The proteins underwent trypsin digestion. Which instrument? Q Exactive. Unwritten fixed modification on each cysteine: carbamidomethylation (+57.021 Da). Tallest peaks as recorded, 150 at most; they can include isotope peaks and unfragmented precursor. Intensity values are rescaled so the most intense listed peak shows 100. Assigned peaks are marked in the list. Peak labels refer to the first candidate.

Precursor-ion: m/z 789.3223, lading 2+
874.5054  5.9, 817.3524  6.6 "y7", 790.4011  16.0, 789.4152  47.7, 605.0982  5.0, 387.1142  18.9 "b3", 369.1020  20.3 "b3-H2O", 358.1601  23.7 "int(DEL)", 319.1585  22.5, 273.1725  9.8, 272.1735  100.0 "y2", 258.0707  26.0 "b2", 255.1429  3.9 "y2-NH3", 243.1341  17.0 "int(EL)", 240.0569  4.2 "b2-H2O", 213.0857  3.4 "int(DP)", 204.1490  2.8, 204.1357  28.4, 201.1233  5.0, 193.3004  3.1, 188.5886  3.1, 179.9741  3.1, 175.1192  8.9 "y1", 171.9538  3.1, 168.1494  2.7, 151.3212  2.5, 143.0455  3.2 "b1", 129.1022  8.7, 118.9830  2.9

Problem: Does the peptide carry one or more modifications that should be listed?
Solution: Yes. Present: formylation on the N-terminus.

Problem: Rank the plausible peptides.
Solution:
1. (+27.99)-NDELCTSVDEDPR: 85%